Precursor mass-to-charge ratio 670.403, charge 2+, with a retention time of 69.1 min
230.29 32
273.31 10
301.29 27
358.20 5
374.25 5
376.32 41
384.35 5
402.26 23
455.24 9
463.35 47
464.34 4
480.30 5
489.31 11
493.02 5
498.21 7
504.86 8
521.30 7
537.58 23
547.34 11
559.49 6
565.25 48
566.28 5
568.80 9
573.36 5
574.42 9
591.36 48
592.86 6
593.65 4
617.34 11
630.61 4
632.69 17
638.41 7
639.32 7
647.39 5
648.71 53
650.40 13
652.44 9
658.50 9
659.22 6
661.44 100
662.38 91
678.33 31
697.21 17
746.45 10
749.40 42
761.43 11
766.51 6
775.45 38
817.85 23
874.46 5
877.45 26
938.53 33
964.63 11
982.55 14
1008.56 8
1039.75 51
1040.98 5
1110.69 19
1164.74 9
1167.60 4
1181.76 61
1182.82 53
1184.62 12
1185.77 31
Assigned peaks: {"a1": 273.31, "b1": 301.29, "y1-18": 358.20, "a2": 374.25, "y1": 376.32, "b2-18": 384.35, "b2": 402.26, "y2": 463.35, "y2+i": 464.34, "b3-18": 547.34, "b3": 565.25, "b3+i": 566.28, "y3-18": 573.36, "y3-17": 574.42, "y3": 591.36, "a4": 650.40, "parent-18(2+)": 661.44, "y4": 662.38, "b4": 678.33, "b5": 749.40, "y5": 775.45, "b6": 877.45, "y6": 938.53, "b7": 964.63, "y7": 1039.75}
Match: [TMT6plex]-ATYLAQSK[TMT6plex]
Probability: 99%
Modified residues: a TMT 6/10/11-plex tag on the N-terminus and a TMT 6/10/11-plex tag on K8
Formula: C55[13C]8H104N12[15N]2O17
Calculated mass: 1338.7913 Da
Bonds covered: 7 of 7
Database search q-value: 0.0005
Species: Paratrimastix pyriformis
Neutral mass: 1338.791 Da
Peptide ends: one end was not made by the enzyme

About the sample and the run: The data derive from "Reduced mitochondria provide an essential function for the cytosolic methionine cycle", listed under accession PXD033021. Taxonomy: Paratrimastix pyriformis. Conditions of this sample: material: cells; tmt channels: differential centrifugation subcellular fractions (LOPIT). For digestion, trypsin was used. Recorded with CID fragmentation (instrument: Orbitrap Fusion). Expect fragment mass errors of up to 0.5 m/z.